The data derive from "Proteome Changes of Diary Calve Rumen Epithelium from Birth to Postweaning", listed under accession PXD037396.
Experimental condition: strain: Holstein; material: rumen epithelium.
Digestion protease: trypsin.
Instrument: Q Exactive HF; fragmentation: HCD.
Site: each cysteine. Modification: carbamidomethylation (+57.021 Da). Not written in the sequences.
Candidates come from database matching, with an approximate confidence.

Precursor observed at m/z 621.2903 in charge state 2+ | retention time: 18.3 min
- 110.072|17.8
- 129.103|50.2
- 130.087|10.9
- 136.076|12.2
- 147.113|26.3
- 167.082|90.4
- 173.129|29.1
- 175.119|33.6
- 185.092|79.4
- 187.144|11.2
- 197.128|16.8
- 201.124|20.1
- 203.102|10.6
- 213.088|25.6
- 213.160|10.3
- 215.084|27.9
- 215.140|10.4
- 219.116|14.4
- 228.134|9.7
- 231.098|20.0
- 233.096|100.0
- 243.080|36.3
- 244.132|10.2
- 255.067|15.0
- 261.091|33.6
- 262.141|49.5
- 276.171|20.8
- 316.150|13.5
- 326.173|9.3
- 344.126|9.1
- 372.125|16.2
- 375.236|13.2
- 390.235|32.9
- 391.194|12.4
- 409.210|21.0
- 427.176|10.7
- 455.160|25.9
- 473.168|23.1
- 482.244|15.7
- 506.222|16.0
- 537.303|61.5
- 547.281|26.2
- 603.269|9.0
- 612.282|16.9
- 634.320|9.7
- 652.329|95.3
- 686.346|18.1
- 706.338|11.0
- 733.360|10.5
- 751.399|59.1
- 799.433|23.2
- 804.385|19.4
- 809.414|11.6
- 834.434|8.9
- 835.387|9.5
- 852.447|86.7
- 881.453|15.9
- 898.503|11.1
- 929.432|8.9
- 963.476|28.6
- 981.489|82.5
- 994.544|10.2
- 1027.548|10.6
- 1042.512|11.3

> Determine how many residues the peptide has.
Peptide length = 10 residues.

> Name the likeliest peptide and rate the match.
1. EMETVDFKDK (prob. 0.99)

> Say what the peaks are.
129.103 y1-H2O | 130.087 y1-NH3 | 147.113 y1 | 173.129 int. TV-CO | 201.124 int. TV | 203.102 int. ET-CO | 213.088 int. ET-H2O | 231.098 int. ET | 233.096 a2 | 243.080 b2-H2O | 244.132 y2-H2O | 261.091 b2 | 262.141 y2 | 276.171 int. FK | 316.150 int. TVD | 372.125 b3-H2O | 390.235 y3 | 473.168 b4-H2O | 482.244 y8-H2O(2+) | 506.222 int. DFKD | 537.303 y4 | 612.282 p-H2O(2+) | 634.320 y5-H2O | 652.329 y5 | 751.399 y6 | 834.434 y7-H2O | 852.447 y7 | 963.476 y8-H2O | 981.489 y8

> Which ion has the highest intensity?
m/z 233.096 is identified as a2, representing the first 2 residues (EM), charge 1+, minus CO.

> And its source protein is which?
Serpin B5 (SERPINB5, A0A3Q1NF64), residues 159 to 168.

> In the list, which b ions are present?
b2.

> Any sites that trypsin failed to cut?
Missed cleavage count: 1; located after K8.